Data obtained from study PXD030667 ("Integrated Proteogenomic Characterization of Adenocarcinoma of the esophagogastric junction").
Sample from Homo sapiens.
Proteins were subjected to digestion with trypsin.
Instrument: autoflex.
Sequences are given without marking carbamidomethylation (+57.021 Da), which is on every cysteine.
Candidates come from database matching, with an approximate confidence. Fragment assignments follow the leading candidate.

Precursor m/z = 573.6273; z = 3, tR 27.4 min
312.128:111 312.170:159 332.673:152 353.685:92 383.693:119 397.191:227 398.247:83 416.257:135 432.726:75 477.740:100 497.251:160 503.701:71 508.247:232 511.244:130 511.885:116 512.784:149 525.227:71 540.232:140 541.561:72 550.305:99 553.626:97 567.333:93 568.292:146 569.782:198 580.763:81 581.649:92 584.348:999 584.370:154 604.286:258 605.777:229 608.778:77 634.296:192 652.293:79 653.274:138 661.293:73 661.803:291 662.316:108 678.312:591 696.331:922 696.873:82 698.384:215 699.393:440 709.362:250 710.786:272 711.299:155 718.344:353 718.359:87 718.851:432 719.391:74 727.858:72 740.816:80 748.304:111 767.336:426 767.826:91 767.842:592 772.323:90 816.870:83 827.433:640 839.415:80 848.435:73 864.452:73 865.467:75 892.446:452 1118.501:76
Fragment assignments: y6(2+) (353.685) | y7(2+) (397.191) | y8 (892.446) | y13(2+) (709.362) | b6 (584.348) | b8 (827.433) | y10-NH3 (1118.501)
Ranked matches:
- TLSPGKENVSALDMEK (prob. 0.90)
Elemental formula: C72H123N19O27S; Mass error: +2.6 ppm; Matched intensity: 22%; Bond coverage: 5 of 15; Protein match: Pinin (PNN, Q9H307); Taxon: Homo sapiens; Neutral mass: 1717.860 Da